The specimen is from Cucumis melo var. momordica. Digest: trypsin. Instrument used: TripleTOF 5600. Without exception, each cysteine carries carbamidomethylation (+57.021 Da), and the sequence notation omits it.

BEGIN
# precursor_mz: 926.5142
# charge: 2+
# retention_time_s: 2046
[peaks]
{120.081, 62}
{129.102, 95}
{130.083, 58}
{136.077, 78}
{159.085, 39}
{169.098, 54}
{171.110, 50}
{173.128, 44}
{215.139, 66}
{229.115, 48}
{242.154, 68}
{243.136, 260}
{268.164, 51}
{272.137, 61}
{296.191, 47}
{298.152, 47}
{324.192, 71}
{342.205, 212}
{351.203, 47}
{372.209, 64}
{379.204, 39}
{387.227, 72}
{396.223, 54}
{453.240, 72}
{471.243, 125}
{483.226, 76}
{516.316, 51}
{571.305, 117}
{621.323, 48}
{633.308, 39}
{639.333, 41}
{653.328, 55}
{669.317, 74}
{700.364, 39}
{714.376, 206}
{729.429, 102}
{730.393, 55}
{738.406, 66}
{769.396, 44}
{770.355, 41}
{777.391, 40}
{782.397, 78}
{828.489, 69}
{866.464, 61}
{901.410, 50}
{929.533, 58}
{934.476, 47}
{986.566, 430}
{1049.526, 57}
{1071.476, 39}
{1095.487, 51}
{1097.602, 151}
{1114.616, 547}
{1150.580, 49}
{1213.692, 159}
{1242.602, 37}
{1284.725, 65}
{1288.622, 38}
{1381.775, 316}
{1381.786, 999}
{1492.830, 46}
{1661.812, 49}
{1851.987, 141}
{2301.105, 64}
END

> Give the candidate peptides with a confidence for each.
- ELVEPAVQGTVNVLNAAK	99%

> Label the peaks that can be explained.
129.10 is y1-H2O; 169.10 is internal-PA; 215.14 is a2; 243.14 is b2; 268.16 is internal-PAV; 324.19 is b3-H2O; 342.21 is b3; 396.22 is internal-PAVQ; 453.24 is b4-H2O; 471.24 is b4; 516.32 is y5; 621.32 is b6-H2O; 639.33 is b6; 729.43 is y7; 738.41 is b7; 828.49 is y8; 866.46 is b8; 929.53 is y9; 986.57 is y10; 1097.60 is y11-NH3; 1114.62 is y11; 1213.69 is y12; 1284.73 is y13; 1381.78 is y14; 1492.83 is y15-H2O

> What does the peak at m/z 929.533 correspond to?
m/z 929.533 = y9; the last 9 residues (TVNVLNAAK), charge 1+.

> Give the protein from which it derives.
Cinnamoyl-CoA reductase 1 (E5676_scaffold119G00690, A0A5A7UZ01), residues 102 to 119.

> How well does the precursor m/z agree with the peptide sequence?
m/z (calc) = 926.5124; error = +2.0 ppm.

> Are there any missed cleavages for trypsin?
The peptide contains none.